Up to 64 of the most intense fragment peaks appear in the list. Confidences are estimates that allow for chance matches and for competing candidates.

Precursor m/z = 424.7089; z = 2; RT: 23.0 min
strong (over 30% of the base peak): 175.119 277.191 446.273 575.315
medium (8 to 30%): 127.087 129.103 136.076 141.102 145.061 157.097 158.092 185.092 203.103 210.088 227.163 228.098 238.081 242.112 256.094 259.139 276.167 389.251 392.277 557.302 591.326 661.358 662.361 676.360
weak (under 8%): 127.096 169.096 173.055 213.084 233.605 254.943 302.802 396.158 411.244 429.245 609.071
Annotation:
175.119 → y1 +R
276.167 → y2 +T
389.251 → y3 +L
446.273 → y4 +G
575.315 → y5 +E
676.360 → y6 +T
173.055 → b2 +DG
158.092 → y1-NH3
259.139 → y2-NH3
429.245 → y4-NH3
557.302 → y5-H2O
256.094 → b3-H2O
145.061 → a2
Putative IDs: {"DGTEGLTR": "confident"}
Modified residues: none
Molecular formula: C33H57N11O15
Precursor neutral mass: 847.403 Da
Order taken from the database: D1-G2

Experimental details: Recorded for this sample: material: conidial surface peptides (trypsin shaving); medium: potato dextrose agar. Digested with trypsin. Note that the instrument was Q Exactive HF.